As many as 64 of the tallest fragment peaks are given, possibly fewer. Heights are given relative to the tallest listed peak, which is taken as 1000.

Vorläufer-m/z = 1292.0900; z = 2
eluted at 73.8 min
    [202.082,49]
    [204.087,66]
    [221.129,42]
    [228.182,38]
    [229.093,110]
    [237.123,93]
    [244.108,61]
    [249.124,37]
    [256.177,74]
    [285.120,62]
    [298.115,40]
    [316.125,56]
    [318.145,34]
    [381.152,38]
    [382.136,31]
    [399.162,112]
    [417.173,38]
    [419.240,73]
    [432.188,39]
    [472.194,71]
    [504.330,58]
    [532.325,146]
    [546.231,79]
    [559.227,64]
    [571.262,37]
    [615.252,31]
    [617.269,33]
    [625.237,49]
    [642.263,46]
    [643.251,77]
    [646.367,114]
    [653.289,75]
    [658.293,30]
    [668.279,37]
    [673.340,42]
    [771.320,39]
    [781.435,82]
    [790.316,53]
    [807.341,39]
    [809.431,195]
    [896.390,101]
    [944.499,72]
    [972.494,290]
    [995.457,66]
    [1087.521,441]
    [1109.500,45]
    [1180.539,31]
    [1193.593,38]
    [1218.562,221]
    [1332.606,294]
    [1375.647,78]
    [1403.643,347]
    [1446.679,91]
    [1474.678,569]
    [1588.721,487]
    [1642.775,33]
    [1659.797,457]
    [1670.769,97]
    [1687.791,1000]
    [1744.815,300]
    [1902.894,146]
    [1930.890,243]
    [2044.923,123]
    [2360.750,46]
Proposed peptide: RVYINYYDMNAANVGWNNSTFA
Match confidence: 99%
Other candidates: -
PTMs: none; Calculated mass: 2582.1649 Da; Mass error: +0.2 ppm; Intensity explained: 86%; Bond coverage: 17 of 21; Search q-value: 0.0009; Species: Homo sapiens
Fragment ions:
- 202.082: internal-NS
- 221.129: internal-TF-CO
- 228.182: a2
- 229.093: internal-NN
- 237.123: y2
- 244.108: internal-GW
- 249.124: internal-TF
- 256.177: b2
- 298.115: internal-NNS-H2O
- 316.125: internal-NNS
- 417.173: internal-NNST
- 419.240: b3
- 472.194: internal-GWNN
- 504.330: a4
- 532.325: b4
- 646.367: b5
- 653.289: y6
- 781.435: a6
- 809.431: b6
- 896.390: y8
- 944.499: a7
- 972.494: b7
- 995.457: y9
- 1087.521: b8
- 1109.500: y10
- 1180.539: y11
- 1218.562: b9
- 1332.606: b10
- 1375.647: a11
- 1403.643: b11
- 1446.679: a12
- 1474.678: b12
- 1588.721: b13
- 1659.797: a14
- 1670.769: b14-NH3
- 1687.791: b14
- 1744.815: b15
- 1902.894: a16
- 1930.890: b16
- 2044.923: b17

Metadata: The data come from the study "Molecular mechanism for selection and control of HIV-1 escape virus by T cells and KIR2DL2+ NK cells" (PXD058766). Organisms in this study: Homo sapiens and Human immunodeficiency virus 1. Recorded for this sample: strain: CD4.221-C*12:02; material: B lymphoblastoid cells; treatment: HIV-1 NL4-3 PolV472A infection; genotype: virus Pol V472A mutant; time: 3 days post infection; extract: HLA class I peptides (W6/32 immunoprecipitation); fraction: even fraction pool. Enzyme: none (no digestion step). Measured on Q Exactive HF.